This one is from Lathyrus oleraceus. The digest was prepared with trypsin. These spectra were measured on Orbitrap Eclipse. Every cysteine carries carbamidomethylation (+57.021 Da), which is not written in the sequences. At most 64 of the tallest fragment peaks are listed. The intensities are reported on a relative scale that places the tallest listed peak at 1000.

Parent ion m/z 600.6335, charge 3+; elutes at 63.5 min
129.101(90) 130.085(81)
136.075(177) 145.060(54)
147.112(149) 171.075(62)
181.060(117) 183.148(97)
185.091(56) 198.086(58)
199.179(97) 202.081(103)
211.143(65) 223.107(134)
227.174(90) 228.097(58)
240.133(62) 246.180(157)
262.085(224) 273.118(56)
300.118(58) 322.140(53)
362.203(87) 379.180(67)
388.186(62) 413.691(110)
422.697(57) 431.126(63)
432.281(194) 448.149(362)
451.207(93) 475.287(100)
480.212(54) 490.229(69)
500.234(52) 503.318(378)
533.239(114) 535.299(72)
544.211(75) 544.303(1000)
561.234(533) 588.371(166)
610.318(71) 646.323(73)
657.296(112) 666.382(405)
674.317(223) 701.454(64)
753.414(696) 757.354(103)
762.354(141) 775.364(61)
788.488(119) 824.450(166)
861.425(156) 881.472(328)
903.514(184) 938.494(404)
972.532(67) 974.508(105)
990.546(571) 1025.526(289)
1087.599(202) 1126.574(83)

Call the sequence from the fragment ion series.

The 3+ precursor ion, m/z 600.6335, has neutral mass 1798.879 Da.

y series read C-terminus first; origin at water plus a proton (19.018):
y1 147.112: +128.094 = K
y2 246.180: +99.068 = V
y4 432.281: +186.101 = perhaps S + V (order unknown)
y5 503.318: +71.037 = A
y6 666.382: +163.064 = Y
y7 753.414: +87.032 = S
y8 824.450: +71.036 = A
y9 881.472: +57.022 = G
y10 938.494: +57.022 = G
y11 1025.526: +87.032 = S
y12 1126.574: +101.048 = T
Whole peptide (MH+) minus the last y ion: 673.31 = a gap (residues unknown)

b series, reading in from the N-terminus, initial value a proton (1.007):
b2 262.085: +261.078 = perhaps C(+57.02) + T, or M(+15.99) + N (order unknown)
b 448.149: +186.064 = perhaps W, or A + D, or E + G (order unknown)
b 561.234: +113.085 = L/I
b 674.317: +113.083 = L/I
b 775.364: +101.047 = T

These steps get as far as [261.078 Da][186.064 Da]LLTSGGASYA[186.101 Da]VK, leaving the gaps open. Read L as L or I.

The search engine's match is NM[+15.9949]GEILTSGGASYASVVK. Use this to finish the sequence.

Gap 261.078 -> NM[+15.9949] (261.078)
Gap 186.064 -> GE (186.064)
Gap 186.101 -> SV (186.100)
Peptide mass: 1798.877 Da (calculated).

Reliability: 99%
Annotated peaks:
  129.10 y1-H2O
  130.09 y1-NH3
  136.08 immonium Y
  145.06 int SG
  147.11 y1
  198.09 b2-CH4SO
  199.18 int IL-CO
  202.08 int SGG
  227.17 int IL
  246.18 y2
  262.09 b2
  273.12 int SGGA
  322.14 int ASY
  431.13 b4-NH3
  432.28 y4
  448.15 b4
  503.32 y5
  533.24 a5
  544.21 b5-NH3
  561.23 b5
  610.32 b6-CH4SO
  646.32 a6
  657.30 b6-NH3
  666.38 y6
  674.32 b6
  753.41 y7
  757.35 b7-H2O
  775.36 b7
  824.45 y8
  881.47 y9
  938.49 y10
  1025.53 y11
  1126.57 y12
Probable second peptide in the scan: LPSDSILLNTK/2 at m/z 600.85, with b2 211.14, y3 362.20, y4 475.29, b5 500.23, y5 588.37, y6 701.45, y7 788.49, y8 903.51, y9 990.55, y10 1087.60